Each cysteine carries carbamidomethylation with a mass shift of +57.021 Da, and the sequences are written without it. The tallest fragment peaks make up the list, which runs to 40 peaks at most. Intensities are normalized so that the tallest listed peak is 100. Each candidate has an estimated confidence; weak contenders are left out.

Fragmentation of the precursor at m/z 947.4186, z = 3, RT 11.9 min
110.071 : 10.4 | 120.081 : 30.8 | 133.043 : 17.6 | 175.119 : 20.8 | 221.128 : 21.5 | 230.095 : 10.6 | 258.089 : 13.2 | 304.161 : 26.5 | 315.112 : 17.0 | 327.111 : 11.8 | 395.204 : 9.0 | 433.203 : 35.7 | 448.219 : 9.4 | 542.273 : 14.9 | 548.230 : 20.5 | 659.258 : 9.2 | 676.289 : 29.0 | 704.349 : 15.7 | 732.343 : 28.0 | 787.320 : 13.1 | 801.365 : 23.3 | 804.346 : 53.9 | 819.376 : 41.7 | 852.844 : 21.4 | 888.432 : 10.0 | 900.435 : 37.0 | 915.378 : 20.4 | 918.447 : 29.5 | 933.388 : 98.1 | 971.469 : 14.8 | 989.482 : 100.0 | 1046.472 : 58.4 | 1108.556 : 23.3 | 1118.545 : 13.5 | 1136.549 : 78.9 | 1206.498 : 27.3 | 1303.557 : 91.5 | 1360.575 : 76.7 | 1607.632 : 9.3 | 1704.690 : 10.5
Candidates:
* TFQAFHSVAFPSCGPCLEQQDEER, probability 99%
Modified residues: only the fixed ones | Monoisotopic mass: 2839.2330 Da | Explained intensity: 97% | Neutral mass: 2839.234 Da | Residues the ladder does not order: T1-A4, F5-H6, S12-C13
Peak labels: b9 at 989.482 | y7 at 933.388 | y10 at 1303.557 | b10 at 1136.549 | y11 at 1360.575 | y8 at 1046.472 | y6 at 804.346 | b7 at 819.376 | b8-H2O at 900.435 | y3 at 433.203 | immonium F at 120.081 | b8 at 918.447 | y5 at 676.289 | b6 at 732.343 | y9 at 1206.498 | y2 at 304.161 | b7-H2O at 801.365 | a10 at 1108.556 | a2 at 221.128 | y14++ at 852.844 | y1 at 175.119 | y4 at 548.230 | y7-H2O at 915.378 | immonium C(cam) at 133.043 | int(CGP) at 315.112 | a6 at 704.349 | b9-H2O at 971.469 | b10-H2O at 1118.545 | int(PC) at 258.089 | y6-NH3 at 787.320 | int(PC-CO) at 230.095 | y14 at 1704.690 | immonium H at 110.071 | b4 at 448.219 | y13 at 1607.632 | y5-NH3 at 659.258 | int(HSVA) at 395.204

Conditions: The sample was digested using trypsin. The mass spectrometer used for acquisition was Orbitrap Fusion Lumos.